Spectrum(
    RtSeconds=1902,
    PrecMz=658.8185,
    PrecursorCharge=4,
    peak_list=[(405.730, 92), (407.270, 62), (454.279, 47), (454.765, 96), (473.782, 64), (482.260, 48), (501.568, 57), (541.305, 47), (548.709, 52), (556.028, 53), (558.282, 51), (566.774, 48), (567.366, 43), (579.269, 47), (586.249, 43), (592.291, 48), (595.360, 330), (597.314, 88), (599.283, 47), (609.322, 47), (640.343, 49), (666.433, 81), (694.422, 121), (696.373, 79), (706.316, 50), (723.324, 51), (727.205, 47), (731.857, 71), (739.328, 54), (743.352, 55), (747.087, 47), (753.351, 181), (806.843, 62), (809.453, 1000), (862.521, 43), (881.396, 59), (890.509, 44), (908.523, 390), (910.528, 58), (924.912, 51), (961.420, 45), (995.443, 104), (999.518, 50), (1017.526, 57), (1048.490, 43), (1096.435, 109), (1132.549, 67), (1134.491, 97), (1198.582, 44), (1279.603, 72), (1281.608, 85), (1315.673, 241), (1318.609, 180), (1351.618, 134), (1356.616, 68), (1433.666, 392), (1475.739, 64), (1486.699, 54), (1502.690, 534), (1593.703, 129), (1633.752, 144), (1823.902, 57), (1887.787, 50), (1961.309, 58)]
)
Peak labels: [(407.270, "y(3)"), (1132.549, "y(9)"), (566.774, "y(9)²⁺"), (1279.603, "y(10)"), (1433.666, "y(12)"), (1593.703, "y(13)"), (595.360, "b(5)"), (694.422, "b(6)"), (809.453, "b(7)"), (908.523, "b(8)"), (454.765, "b(8)²⁺"), (961.420, "y(16)-NH3²⁺"), (890.509, "b(8)-H2O"), (567.366, "a(5)"), (666.433, "a(6)")]
Sequence: LVRPEVDVMC(+57.02)T(-18.01)AFHDNEETFLK
Confidence in the match: very low, 35%
Also possible: other (medium, 65%)
Neutral mass: 2631.245 Da

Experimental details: Material from Homo sapiens was analysed. The proteins had been digested by trypsin. The peptides were measured on maXis.